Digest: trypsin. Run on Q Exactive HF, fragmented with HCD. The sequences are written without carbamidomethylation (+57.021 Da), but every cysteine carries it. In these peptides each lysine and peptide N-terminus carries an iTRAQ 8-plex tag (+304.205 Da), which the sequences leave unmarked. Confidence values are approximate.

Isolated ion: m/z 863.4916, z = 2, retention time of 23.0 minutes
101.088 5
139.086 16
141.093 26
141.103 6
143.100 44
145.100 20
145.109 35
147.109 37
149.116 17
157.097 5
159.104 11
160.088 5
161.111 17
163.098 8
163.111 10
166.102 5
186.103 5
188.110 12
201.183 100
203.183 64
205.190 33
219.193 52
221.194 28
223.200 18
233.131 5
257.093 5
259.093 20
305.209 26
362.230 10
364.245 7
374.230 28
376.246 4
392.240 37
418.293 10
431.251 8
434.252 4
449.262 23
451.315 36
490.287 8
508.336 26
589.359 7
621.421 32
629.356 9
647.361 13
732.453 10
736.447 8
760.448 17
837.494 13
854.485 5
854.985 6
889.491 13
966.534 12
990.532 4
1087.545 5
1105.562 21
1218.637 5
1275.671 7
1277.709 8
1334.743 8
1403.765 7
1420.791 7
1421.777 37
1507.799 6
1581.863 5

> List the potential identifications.
SGPTIETDLGK (confidence 99%)

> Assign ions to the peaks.
m/z 392.240: b1
m/z 451.315: y1
m/z 621.421: y3
m/z 508.336: y2
m/z 305.209: cleaved tag
m/z 449.262: b2
m/z 1105.562: b8
m/z 760.448: b5
m/z 837.494: y5
m/z 647.361: b4
m/z 889.491: b6
m/z 966.534: y6
m/z 732.453: a5
m/z 629.356: b4-H2O
m/z 431.251: b2-H2O
m/z 1334.743: y10
m/z 1277.709: y9
m/z 736.447: y4
m/z 1275.671: b10
m/z 364.245: a1
m/z 854.985: parent-NH3²⁺
m/z 1087.545: b8-H2O
m/z 854.485: parent-H2O²⁺
m/z 1218.637: b9
m/z 990.532: b7

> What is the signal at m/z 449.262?
The peak at m/z 449.262 is assigned to b2, which represents the first 2 residues (SG), charge 1+.

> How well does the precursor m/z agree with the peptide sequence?
The calculated m/z is 863.4958, so the error is -4.8 ppm.

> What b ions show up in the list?
b1, b2, b4, b5, b6, b7, b8, b9 and b10.

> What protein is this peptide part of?
Uncharacterized protein (MAE_55820, B0JGY8), residues 2 to 12.